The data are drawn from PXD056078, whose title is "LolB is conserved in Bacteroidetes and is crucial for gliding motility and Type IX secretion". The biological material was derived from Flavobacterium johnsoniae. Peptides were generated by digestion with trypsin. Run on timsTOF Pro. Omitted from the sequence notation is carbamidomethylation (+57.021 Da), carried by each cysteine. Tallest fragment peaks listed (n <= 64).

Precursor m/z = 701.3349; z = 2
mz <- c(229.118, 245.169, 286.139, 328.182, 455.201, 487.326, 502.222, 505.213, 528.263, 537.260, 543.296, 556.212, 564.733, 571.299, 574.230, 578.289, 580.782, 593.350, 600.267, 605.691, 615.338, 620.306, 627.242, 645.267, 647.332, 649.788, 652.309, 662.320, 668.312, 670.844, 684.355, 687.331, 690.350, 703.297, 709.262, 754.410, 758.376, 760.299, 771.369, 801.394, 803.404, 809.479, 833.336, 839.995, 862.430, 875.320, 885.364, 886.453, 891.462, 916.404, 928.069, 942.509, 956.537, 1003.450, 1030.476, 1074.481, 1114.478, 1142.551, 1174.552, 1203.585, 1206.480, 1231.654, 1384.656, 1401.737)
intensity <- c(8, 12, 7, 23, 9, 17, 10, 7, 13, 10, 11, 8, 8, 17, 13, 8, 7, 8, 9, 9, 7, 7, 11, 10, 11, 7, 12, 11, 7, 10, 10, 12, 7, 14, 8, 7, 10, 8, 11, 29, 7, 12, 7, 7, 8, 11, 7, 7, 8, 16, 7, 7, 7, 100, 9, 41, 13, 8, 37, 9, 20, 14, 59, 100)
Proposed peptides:
#1 LDVASDGENAWPK - strong
Theoretical neutral mass: 1400.6572 Da
Intensity explained: 25%
Bond coverage: 5 of 12
Source protein: Endonuclease/exonuclease/phosphatase (BKM63_08810, A0A1J7CN66)
Residues: 34-46
Species: Flavobacterium johnsoniae
Peak assignments: y9 = 1003.450, y10 = 1074.481, y7 = 801.394, b3 = 328.182, y8 = 916.404, y9(2+) = 502.222, b2 = 229.118, internal-DVA = 286.139